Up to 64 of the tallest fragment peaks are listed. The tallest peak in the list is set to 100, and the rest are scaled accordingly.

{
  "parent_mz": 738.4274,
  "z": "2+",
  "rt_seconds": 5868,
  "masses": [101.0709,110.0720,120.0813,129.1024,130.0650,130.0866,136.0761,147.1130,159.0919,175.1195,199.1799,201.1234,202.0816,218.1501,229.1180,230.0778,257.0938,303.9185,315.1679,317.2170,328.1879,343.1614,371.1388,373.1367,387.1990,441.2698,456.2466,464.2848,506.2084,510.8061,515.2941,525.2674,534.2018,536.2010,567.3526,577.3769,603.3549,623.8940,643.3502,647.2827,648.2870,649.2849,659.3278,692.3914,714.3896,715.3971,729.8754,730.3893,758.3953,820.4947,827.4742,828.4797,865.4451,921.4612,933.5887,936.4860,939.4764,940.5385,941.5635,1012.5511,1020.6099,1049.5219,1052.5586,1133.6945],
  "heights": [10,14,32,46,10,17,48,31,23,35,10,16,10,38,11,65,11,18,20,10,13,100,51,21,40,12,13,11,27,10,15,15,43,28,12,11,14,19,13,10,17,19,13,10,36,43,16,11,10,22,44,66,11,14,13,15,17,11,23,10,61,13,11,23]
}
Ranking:
- NDLISIKDIFVAK 0.99
PTMs: none | Bond coverage: 11 of 12 | Protein's organism: Mus musculus
Labelled peaks: imm(F) (120.0813), y1-H2O (129.1024), y1-NH3 (130.0866), y1 (147.1130), y2-NH3 (201.1234), a2 (202.0816), y2 (218.1501), b2 (230.0778), a3 (315.1679), y3 (317.2170), b3 (343.1614), b4 (456.2466), y4 (464.2848), y9²⁺ (510.8061), b5-H2O (525.2674), y10²⁺ (567.3526), y5 (577.3769), y11²⁺ (623.8940), y6 (692.3914), y7 (820.4947), y8 (933.5887), y9 (1020.6099), y10 (1133.6945)

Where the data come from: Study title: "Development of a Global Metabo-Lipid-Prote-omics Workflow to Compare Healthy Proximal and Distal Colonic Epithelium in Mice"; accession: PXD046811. Sample species: Mus musculus. Experimental condition: genotype: wild type; health: healthy. The digesting enzyme was trypsin. Fragmentation by HCD; spectra measured on Q Exactive HF-X.